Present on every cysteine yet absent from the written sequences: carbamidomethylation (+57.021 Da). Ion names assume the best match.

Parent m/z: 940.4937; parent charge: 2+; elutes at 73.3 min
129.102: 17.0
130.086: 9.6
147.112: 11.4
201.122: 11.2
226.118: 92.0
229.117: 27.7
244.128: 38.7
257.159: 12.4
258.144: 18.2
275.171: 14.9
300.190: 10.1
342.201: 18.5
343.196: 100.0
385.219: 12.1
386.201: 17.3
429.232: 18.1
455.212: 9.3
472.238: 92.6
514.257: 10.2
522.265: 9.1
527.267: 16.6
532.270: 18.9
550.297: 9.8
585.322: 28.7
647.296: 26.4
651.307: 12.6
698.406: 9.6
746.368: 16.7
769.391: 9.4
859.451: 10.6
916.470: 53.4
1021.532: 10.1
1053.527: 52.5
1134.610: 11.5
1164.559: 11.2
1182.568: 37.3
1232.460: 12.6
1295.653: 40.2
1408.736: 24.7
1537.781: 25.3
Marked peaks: y1 +K = 147.112, y2 +Q = 275.171, y4 +EQ = 532.270, y5 +D = 647.296, y6 +V = 746.368, y7 +L = 859.451, y8 +G = 916.470, y9 +H = 1053.527, y9^2 = 527.267, y10 +E = 1182.568, y11 +I = 1295.653, y12 +I = 1408.736, y13 +E = 1537.781, y13^2 = 769.391, b2 +[Carbamyl]-SL = 244.128, b3 +V = 343.196, b4 +E = 472.238, b5 +I = 585.322, b6 +I = 698.406, b9 +EHG = 1021.532, b10 +L = 1134.610, y1-H2O = 129.102, y1-NH3 = 130.086, y2-H2O = 257.159, y2-NH3 = 258.144, y3-H2O = 385.219, y3-NH3 = 386.201, y4-H2O = 514.257, y10-H2O = 1164.559, b2-H2O = 226.118, internal VE-CO = 201.122, internal VE = 229.117, internal LVE = 342.201
Top candidate: [Carbamyl]-SLVEIIEHGLVDEQQK - 99%
PTMs: carbamylation on the N-terminus
Formula: C81H134N22O29
Mass error: +2.2 ppm
Matched intensity: 92%
From protein: Splicing factor 3B subunit 1 (SF3B1, O75533)
Residues: 685-700
Organism: Homo sapiens
Order taken from the database: S1-L2, E13-Q14

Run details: The sample was taken from Homo sapiens. Experimental condition: clinical group: histologically normal; time: fetal; material: heart; extract: basic reversed-phase peptide fractionation; method: basic reversed-phase fractionation, LTQ Orbitrap Elite; fraction: 05. Digest: trypsin. Fragmentation technique: HCD.